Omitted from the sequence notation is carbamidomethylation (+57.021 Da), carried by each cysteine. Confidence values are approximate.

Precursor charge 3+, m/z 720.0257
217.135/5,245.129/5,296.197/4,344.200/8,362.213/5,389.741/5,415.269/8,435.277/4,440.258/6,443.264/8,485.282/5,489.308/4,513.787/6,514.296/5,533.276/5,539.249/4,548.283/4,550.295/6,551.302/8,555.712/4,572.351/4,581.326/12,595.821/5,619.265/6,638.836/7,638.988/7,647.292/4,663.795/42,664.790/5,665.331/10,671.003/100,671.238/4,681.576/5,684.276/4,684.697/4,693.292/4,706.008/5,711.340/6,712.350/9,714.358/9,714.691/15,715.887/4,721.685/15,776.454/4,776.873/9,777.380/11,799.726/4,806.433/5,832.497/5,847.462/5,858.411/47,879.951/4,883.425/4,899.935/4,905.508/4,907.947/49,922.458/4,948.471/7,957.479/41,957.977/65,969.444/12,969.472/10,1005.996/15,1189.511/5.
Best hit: FPVVYLLHGYSGNYGSWAK
Probability correct: 99%
Mods: none
Precursor error: -6.1 ppm
Explained intensity: 71%
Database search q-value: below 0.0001
Protein: Esterase (NU08_0302, A0A444W4T2)
Location: 53-71
Measured neutral mass: 2157.055 Da
Residues whose order the peaks leave open: G12-N13, G15-K19
Ions assigned:
ion	m/z
a2	217.14
b2	245.13
internal PVV	296.20
b3	344.20
a4	415.27
b4	443.26
b8²⁺	485.28
internal VYLL	489.31
b9²⁺	513.79
y5	548.28
b11²⁺	638.84
y12²⁺	663.80
y18³⁺	671.00
y6	711.34
parent-NH3³⁺	714.36
parent-NH3³⁺ iso1	714.69
y14²⁺	776.87
y14²⁺ iso1	777.38
b7	832.50
y15²⁺	858.41
y16²⁺	907.95
y17-H2O²⁺	948.47
y17²⁺	957.48
y17²⁺ iso1	957.98
y9	969.44
y18²⁺	1006.00
y11	1189.51

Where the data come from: The sample analysed here came from Flavobacterium sp. F52. Conditions of this sample: strain: DSM2064 (UW101); material: whole cells; medium: minimal A medium with xyloglucan. Digestion enzyme: trypsin. Recorded on Orbitrap Fusion.